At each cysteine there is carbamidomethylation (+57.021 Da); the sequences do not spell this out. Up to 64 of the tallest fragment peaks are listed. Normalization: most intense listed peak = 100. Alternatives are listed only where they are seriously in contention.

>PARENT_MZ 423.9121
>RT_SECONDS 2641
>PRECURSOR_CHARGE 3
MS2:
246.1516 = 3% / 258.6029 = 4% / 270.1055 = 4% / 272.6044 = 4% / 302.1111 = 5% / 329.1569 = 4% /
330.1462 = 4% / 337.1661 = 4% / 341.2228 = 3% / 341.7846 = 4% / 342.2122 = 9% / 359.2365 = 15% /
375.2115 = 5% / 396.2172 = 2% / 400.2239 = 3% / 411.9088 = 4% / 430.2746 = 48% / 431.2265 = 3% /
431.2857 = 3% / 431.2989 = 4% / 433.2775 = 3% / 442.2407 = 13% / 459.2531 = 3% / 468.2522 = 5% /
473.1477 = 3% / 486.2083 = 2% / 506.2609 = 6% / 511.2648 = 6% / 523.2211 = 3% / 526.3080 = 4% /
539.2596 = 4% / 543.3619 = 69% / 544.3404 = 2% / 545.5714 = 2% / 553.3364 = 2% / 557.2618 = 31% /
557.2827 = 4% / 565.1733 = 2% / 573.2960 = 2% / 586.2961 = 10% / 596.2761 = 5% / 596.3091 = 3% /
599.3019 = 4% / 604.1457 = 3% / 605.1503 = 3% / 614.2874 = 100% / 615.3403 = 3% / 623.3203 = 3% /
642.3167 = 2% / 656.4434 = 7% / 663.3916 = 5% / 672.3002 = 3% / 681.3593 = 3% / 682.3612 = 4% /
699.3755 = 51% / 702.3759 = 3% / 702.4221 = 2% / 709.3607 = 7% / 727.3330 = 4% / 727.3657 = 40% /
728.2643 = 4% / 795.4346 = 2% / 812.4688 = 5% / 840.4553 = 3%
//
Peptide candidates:
* RGDLDGLLALAR: confident
Mods: none
Molecular formula: C54H96N18O17
Calculated mass: 1268.7201 Da
Error: -4.4 ppm
Intensity explained: 72%
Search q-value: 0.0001
Source protein: Arginine N-succinyltransferase, beta chain (CCNA_00617, A0A0H3C7E0)
Organism: Caulobacter vibrioides
Neutral mass: 1268.714 Da
Residues the ladder does not order: R1-D3, A11-R12
Peaks accounted for:
ion	m/z
b6	614.2874
y5	543.3619
a7	699.3755
y4	430.2746
b7	727.3657
b5	557.2618
y3	359.2365
b4	442.2407
a6	586.2961
y3-NH3	342.2122
b7-H2O	709.3607
y6	656.4434
b6-H2O	596.2761
b3	329.1569
b5-H2O	539.2596
y2	246.1516
b8	840.4553

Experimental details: Origin (species): Caulobacter vibrioides NA1000. Conditions of this sample: strain: NA1000; medium: PYE. Digest: trypsin. Acquisition instrument: timsTOF Pro.